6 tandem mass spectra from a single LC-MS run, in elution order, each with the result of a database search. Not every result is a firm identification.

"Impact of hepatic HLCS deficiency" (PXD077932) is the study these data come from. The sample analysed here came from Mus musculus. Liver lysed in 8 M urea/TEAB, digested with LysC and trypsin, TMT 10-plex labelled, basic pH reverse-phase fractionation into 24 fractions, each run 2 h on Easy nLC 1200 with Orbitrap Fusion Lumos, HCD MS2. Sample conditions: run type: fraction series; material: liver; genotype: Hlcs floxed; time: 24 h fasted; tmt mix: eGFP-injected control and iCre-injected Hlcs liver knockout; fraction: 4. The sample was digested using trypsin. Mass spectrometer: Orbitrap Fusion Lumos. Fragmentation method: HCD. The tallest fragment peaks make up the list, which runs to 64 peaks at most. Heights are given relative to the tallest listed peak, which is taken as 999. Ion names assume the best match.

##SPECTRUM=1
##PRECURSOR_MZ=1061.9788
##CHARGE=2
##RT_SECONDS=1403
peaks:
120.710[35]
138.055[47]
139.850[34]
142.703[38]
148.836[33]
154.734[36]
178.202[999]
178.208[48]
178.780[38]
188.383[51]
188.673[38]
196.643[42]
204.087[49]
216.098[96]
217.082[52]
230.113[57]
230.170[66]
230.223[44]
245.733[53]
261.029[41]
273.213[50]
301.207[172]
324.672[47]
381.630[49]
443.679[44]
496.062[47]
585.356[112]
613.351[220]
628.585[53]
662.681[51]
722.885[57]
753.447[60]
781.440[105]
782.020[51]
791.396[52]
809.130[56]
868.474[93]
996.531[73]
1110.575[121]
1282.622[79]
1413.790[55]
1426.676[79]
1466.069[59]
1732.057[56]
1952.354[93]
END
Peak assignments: {"613.35": "b4", "301.21": "b1", "1110.58": "b10", "585.36": "a4", "781.44": "b6", "216.10": "y2-H2O", "868.47": "b7", "1426.68": "b14", "1282.62": "b12", "996.53": "b9", "230.17": "whole tag", "753.45": "a6", "217.08": "y2-NH3", "273.21": "a1"}
Likeliest peptide: (+229.16)-APNTPASGANGDGSM(+15.99)SQTQS (0.90)
Mods: a TMT 6/10/11-plex tag on the N-terminus and oxidation on M15
Share of listed intensity explained: 36%
Backbone bonds with an ion: 8 of 19
Termini: one end was not made by the enzyme

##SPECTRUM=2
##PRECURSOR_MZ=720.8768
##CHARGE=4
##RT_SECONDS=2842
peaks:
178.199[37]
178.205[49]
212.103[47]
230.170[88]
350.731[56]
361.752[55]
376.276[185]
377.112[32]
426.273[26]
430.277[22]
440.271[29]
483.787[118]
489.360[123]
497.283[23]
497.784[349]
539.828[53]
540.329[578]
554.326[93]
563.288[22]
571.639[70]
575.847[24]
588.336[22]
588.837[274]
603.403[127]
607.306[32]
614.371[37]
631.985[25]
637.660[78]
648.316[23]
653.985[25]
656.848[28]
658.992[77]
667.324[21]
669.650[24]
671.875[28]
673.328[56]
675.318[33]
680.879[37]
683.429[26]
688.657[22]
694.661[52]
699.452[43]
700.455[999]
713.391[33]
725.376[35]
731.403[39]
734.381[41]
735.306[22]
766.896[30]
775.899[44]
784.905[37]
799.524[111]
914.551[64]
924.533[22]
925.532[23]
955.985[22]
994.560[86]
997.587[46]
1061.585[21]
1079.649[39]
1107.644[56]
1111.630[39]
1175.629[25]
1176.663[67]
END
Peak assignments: {"700.46": "y4", "497.78": "b4^2", "376.28": "y1", "603.40": "y3", "489.36": "y2", "799.52": "y5", "554.33": "b5^2", "230.17": "whole tag", "994.56": "b4", "914.55": "y6", "350.73": "y4^2", "1107.64": "b5", "694.66": "b13^3", "212.10": "int(PN)", "997.59": "y7-CH4SO", "775.90": "b9-H2O^2", "734.38": "b8^2", "1079.65": "a5", "1111.63": "y8-CH4SO", "784.91": "b9^2", "725.38": "b8-H2O^2", "377.11": "int(NM(+15.99)D)", "607.31": "b11^3", "440.27": "b3^2", "656.85": "y9^2", "683.43": "y4-NH3", "1175.63": "y8", "1061.59": "y7"}
Likeliest peptide: (+229.16)-K(+229.16)YEDIC(+57.02)P(+15.99)STHNM(+15.99)DVPNIK(+229.16) (0.75); or something else (0.25)

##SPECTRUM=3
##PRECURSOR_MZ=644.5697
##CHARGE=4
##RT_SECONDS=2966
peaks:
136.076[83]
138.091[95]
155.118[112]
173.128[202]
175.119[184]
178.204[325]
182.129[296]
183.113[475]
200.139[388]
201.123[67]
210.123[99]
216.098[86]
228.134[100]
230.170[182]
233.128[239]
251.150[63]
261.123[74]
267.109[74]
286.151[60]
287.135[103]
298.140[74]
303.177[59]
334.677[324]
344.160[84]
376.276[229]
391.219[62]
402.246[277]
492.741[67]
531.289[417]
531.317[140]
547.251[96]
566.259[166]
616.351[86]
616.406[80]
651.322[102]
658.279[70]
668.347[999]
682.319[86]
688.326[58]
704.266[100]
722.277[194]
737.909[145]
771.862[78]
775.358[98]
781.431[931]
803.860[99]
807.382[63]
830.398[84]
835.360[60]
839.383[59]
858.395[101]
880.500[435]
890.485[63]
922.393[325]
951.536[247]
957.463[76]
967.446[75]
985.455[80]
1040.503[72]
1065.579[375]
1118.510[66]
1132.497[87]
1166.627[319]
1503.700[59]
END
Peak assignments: {"668.35": "y5", "781.43": "y6", "183.11": "int(SL-H2O)", "880.50": "y7", "531.29": "y4", "200.14": "a2", "1065.58": "y9", "334.68": "y5^2", "1166.63": "y10", "402.25": "y3", "951.54": "y8", "233.13": "int(PY-CO)", "173.13": "int(SL-CO)", "175.12": "y1", "566.26": "b10-H2O^2", "287.14": "int(TNA)", "651.32": "y5-NH3", "228.13": "b2", "803.86": "b14-H2O^2", "210.12": "b2-H2O", "547.25": "int(PYTNA)", "1132.50": "b10-NH3", "216.10": "int(TN)", "136.08": "imm(Y)", "985.46": "b9-NH3", "261.12": "int(PY)", "267.11": "int(HE)", "298.14": "b3-NH3", "492.74": "b9-H2O^2", "201.12": "int(SL)", "251.15": "int(IH)", "391.22": "y6^2", "286.15": "y2-NH3", "303.18": "y2", "839.38": "b15-H2O^2"}
Likeliest peptide: QVSLSDRESM(+15.99)PYTNAVIHEVQR (0.98)
Mods: oxidation on M10
Share of listed intensity explained: 68%
Backbone bonds with an ion: 11 of 21

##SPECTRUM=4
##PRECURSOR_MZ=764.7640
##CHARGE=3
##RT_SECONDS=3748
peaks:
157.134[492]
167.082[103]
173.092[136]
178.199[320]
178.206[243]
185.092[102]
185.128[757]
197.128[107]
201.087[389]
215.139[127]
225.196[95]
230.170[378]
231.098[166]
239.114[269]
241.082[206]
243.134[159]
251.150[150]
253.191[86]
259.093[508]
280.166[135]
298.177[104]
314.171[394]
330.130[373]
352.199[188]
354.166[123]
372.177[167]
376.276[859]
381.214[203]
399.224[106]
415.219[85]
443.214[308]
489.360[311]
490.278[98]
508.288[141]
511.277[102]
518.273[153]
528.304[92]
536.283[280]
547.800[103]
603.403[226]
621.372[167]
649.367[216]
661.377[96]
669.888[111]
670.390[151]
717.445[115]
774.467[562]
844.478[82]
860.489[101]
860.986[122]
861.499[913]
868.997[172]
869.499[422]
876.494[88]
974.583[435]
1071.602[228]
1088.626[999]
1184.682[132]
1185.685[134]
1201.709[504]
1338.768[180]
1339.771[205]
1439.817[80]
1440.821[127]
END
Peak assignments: {"1088.63": "y8", "861.50": "y6", "376.28": "y1", "185.13": "b2", "774.47": "y5", "259.09": "int(EE)", "1201.71": "y9", "157.13": "a2", "974.58": "y7", "314.17": "b3", "201.09": "int(AE)", "230.17": "whole tag", "330.13": "int(AEE)", "489.36": "y2", "443.21": "b4", "536.28": "int(PSLTH)", "239.11": "int(TH)", "1071.60": "y8-NH3", "603.40": "y3", "649.37": "int(PSLTHL)", "241.08": "int(EE-H2O)", "1339.77": "y10 M+1", "352.20": "int(LTH)", "1338.77": "y10", "869.00": "y14^2", "372.18": "int(EEL)", "231.10": "int(EE-CO)", "243.13": "int(EL)", "670.39": "y10^2 M+1", "251.15": "int(HL)", "173.09": "int(AE-CO)", "280.17": "int(LPS-H2O)", "1185.69": "y9-NH3 M+1", "1184.68": "y9-NH3", "1440.82": "y11 M+1", "215.14": "int(LT)", "354.17": "int(EEL-H2O)", "860.99": "y14-NH3^2 M+1", "717.45": "y4", "669.89": "y10^2", "197.13": "int(LT-H2O)", "399.22": "int(PSLT)", "298.18": "int(LPS)", "167.08": "int(PS-H2O)", "185.09": "int(PS)", "860.49": "y14-NH3^2", "661.38": "y10-NH3^2", "415.22": "a4", "844.48": "y6-NH3", "1439.82": "y11"}
Likeliest peptide: LAEELPSLTHLNLSGNNLK(+229.16) (0.99)
Mods: a TMT 6/10/11-plex tag on K19
Share of listed intensity explained: 85%
Backbone bonds with an ion: 15 of 18

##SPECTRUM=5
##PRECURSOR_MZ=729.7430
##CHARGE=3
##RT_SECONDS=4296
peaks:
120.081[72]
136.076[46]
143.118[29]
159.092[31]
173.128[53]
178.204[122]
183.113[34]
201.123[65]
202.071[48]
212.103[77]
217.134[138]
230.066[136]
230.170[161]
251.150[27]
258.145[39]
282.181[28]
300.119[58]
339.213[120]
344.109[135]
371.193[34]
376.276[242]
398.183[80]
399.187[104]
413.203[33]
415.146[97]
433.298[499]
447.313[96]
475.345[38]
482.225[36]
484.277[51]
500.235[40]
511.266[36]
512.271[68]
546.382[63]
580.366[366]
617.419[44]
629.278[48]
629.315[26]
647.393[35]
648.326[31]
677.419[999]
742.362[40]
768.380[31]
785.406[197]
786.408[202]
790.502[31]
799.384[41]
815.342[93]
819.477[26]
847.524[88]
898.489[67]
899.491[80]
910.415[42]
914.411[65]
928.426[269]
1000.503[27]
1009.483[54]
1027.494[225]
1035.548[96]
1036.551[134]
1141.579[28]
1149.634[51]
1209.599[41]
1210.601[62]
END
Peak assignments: {"677.42": "y4", "433.30": "y2", "580.37": "y3", "928.43": "b9", "376.28": "y1", "1027.49": "b10", "230.17": "whole tag", "339.21": "y4^2", "399.19": "int(PSDV)", "847.52": "y6", "120.08": "imm(F)", "512.27": "b5", "201.12": "int(VT)", "300.12": "int(PSD)", "1009.48": "b10-H2O", "173.13": "int(VT-CO)", "484.28": "a5", "629.28": "int(PSDVTE)", "910.42": "b9-H2O", "799.38": "b8", "1209.60": "b12-H2O", "742.36": "b7", "500.24": "int(PSDVT)", "258.15": "int(SLG)", "183.11": "int(VT-H2O)", "413.20": "b4", "790.50": "y5"}
Likeliest peptide: LPSDVTEGEVISLGLPFGK(+229.16) (0.95)
Mods: a TMT 6/10/11-plex tag on K19
Share of listed intensity explained: 60%
Backbone bonds with an ion: 12 of 18

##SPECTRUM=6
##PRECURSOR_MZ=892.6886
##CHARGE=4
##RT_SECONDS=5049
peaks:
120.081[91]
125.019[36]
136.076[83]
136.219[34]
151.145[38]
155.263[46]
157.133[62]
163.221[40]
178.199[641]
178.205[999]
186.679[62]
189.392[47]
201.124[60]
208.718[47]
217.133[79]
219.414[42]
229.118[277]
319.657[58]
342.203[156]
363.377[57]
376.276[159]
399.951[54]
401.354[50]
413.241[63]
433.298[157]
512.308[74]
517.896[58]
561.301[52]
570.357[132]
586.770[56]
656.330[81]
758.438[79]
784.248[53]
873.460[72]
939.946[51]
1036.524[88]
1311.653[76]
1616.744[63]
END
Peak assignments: {"229.12": "b2", "376.28": "y1", "433.30": "y2", "342.20": "b3", "570.36": "y3", "120.08": "imm(F)", "1036.52": "y7", "136.08": "imm(Y)", "656.33": "y9^2", "758.44": "y5", "1311.65": "y9", "512.31": "b5", "873.46": "y6", "413.24": "int(EIVA)", "201.12": "a2"}
Likeliest peptide: VEIVAINDPFIDLNYM(+15.99)VYMFQYDSTHGK(+229.16) (0.55); or VEIVAINDPFIDLNYMVYM(+15.99)FQYDSTHGK(+229.16) (0.35)
The peaks do not settle the modification site.